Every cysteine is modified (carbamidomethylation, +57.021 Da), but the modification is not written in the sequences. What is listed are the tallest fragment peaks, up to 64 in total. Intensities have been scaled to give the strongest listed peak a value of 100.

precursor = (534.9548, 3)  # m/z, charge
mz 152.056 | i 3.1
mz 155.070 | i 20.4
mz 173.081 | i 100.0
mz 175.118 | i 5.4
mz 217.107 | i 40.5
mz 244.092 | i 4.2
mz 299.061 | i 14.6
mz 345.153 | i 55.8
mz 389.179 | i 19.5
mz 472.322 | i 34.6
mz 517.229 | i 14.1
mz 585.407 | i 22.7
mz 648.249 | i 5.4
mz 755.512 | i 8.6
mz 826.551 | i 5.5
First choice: DQFDAAEAGLLALLR, 0.90
Mods: none; Calculated monoisotopic mass: 1601.8413 Da; Precursor error: +0.8 ppm; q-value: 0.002; Source protein: Argininosuccinate lyase (argH, Q5LXC0); Residues: 128-142; Species: Ruegeria pomeroyi; Order not fixed by the main ion series: D1-Q2, F3-E7, G9-L10, A12-L14
Peaks accounted for:
175.118 y1
244.092 b2
472.322 y4
585.407 y5
755.512 y7
826.551 y8

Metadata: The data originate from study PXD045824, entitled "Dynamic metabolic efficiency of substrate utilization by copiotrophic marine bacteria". The study's record names Alteromonas macleodii and Ruegeria pomeroyi DSS-3. Sample conditions: strain: DSS-3; material: cells; medium: acetate. Proteolysis: trypsin. Tandem mass spectra were obtained on Orbitrap Fusion.